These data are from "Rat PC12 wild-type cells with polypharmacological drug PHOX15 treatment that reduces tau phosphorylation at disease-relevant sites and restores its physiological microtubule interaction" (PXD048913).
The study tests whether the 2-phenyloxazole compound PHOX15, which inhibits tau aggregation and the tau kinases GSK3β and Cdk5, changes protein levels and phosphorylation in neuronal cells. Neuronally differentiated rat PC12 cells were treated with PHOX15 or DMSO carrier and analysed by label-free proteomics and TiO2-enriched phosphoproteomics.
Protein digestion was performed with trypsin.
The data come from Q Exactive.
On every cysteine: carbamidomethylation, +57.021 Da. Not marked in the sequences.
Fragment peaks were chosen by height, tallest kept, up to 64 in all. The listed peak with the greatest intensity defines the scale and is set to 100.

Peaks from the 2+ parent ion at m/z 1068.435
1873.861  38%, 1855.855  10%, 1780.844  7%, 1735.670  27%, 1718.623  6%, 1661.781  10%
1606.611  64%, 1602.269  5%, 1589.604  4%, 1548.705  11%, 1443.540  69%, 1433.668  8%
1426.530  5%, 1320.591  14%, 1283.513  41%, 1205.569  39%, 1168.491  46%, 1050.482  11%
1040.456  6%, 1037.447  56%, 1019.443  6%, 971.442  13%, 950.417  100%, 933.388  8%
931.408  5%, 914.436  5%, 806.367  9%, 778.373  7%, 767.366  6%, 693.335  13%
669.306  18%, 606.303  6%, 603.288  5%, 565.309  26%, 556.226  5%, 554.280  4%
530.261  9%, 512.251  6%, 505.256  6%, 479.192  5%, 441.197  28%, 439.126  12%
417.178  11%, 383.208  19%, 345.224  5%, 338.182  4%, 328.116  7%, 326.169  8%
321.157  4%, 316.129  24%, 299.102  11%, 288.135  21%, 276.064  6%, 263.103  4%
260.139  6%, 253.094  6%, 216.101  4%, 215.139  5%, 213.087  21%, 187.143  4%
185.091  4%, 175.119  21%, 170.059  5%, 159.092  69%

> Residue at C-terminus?
It is arginine (R).

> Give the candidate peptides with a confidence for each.
LTWEYCDMSPCSTCGLR 99%

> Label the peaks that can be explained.
159.092 = imm W, 175.119 = y1, 185.091 = internal SP, 187.143 = a2, 215.139 = b2, 260.139 = internal TW-CO, 276.064 = internal CD, 288.135 = internal TW, 316.129 = internal WE, 345.224 = y3, 383.208 = b3-H2O, 417.178 = internal TWE, 439.126 = internal YCD, 479.192 = internal WEY, 505.256 = y4, 512.251 = b4-H2O, 530.261 = b4, 606.303 = y5, 933.388 = y8-NH3, 950.417 = y8, 1019.443 = y9-H2O, 1037.447 = y9, 1168.491 = y10, 1283.513 = b10, 1426.530 = y12-NH3, 1443.540 = b11, 1606.611 = y13, 1718.623 = y14-NH3, 1735.670 = y14
Likely interfering peptide: FDPDLDLDHPGFSDQVYR (2+, m/z 1068.49): 263.103 = b2, 338.182 = y2, 565.309 = y4, 767.366 = y6, 914.436 = y7, 931.408 = b8, 1205.569 = y10, 1320.591 = y11, 1548.705 = y13, 1873.861 = y16